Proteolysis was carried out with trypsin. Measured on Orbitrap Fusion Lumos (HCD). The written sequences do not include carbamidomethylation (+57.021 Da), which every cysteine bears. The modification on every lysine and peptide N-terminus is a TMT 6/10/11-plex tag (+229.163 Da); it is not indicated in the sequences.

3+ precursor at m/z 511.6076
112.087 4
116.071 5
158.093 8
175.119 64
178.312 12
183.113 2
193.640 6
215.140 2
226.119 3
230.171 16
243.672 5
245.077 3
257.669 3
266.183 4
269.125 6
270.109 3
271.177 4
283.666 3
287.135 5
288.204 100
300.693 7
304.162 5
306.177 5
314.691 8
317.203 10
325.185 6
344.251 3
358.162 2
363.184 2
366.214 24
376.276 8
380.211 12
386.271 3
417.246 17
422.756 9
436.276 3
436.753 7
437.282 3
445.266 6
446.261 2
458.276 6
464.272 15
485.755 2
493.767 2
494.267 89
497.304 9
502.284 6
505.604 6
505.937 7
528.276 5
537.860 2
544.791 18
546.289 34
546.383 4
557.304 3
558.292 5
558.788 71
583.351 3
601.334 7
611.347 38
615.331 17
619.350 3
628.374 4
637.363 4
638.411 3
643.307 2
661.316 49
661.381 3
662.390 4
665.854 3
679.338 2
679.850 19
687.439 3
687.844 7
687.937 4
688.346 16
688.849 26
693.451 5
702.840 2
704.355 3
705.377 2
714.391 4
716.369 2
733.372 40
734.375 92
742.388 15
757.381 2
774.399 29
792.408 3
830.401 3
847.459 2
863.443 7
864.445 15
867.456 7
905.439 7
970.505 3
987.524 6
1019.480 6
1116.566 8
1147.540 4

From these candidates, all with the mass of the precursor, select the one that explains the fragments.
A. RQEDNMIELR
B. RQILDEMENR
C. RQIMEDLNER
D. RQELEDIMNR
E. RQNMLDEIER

E

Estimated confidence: confident, 99%
Fragment matches: {"b(6)++": 494.267, "b(7)++": 558.788, "y(1)+": 175.119, "y(5)+": 661.316, "b(3)-NH3+": 611.347, "y(4)+": 546.289, "y(6)+": 774.399, "b(9)++": 679.850, "y(3)+": 417.246, "b(8)++": 615.331, "whole tag": 230.171, "b(4)-NH3+": 742.388, "b(4)++": 380.211, "b(2)-NH3+": 497.304, "y(1)-NH3+": 158.093, "b(7)+": 1116.566, "b(3)++": 314.691, "parent-NH3+++": 505.937, "y(7)+": 905.439, "b(5)++": 436.753, "b(6)+": 987.524, "y(8)+": 1019.480, "b(1)++": 193.640, "parent-H2O+++": 505.604, "y(2)-NH3+": 287.135, "y(2)+": 304.162, "y(4)-H2O+": 528.276, "b(3)-NH3++": 306.177, "imm R-NH3": 112.087, "b(3)+": 628.374, "y(9)+": 1147.540, "b(1)+": 386.271, "b(2)++": 257.669, "internal-DE": 245.077, "b(6)-NH3+": 970.505, "b(6)-NH3++": 485.755, "internal-LDE": 358.162, "y(5)-H2O+": 643.307}